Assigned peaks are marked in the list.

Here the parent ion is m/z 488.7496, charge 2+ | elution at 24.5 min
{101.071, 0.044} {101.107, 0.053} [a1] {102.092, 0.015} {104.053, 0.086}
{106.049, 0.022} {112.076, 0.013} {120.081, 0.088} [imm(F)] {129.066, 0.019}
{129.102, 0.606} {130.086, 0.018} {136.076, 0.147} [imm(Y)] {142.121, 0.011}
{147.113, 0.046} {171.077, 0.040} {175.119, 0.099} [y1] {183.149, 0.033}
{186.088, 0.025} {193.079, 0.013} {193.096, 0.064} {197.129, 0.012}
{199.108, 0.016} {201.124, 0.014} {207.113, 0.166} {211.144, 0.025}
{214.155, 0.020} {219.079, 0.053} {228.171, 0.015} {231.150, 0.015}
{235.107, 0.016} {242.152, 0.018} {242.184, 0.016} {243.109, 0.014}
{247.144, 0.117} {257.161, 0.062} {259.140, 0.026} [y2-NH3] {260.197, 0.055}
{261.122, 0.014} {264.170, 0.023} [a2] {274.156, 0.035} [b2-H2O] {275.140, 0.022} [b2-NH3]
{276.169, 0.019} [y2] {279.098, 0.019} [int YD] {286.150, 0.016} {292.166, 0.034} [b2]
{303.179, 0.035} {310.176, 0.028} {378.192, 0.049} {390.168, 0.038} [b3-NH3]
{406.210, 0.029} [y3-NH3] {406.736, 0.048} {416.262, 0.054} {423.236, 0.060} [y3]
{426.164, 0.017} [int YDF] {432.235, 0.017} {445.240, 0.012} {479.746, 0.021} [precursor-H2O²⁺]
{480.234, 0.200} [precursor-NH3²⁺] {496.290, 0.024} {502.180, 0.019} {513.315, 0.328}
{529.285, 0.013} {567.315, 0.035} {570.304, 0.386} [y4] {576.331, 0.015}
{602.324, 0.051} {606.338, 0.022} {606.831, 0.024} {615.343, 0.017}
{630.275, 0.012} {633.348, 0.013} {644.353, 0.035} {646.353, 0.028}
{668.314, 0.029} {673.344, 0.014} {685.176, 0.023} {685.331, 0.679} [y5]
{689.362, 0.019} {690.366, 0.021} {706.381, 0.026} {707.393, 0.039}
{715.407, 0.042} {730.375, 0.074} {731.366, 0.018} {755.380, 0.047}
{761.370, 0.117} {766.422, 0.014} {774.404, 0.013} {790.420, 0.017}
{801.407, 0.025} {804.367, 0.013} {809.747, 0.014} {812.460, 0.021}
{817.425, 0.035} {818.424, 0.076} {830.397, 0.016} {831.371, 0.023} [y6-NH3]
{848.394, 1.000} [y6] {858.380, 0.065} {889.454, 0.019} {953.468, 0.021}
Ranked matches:
#1 KYDFFTR [0.99]
Calculated monoisotopic mass: 975.4814 Da | Precursor mass error: +3.3 ppm | Cleavages seen: 6 of 6 | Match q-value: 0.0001 | From protein: Uroporphyrinogen decarboxylase (hemE, F0R9P1) | Protein positions: 40-46 | Stretches of unproven order: none
Looks chimeric with: KIGFEGGQMPLQR (3+, m/z 487.60): y2 303.179, y3 416.262, y4 513.315, y5 644.353, b7 689.362, b8 817.425

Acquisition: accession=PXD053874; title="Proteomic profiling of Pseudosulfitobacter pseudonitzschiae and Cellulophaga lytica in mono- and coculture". Organisms in this study: Cellulophaga lytica and Pseudosulfitobacter pseudonitzschiae. The digestion used trypsin. The measurements used Orbitrap Exploris 480 as the mass spectrometer and HCD for fragmentation.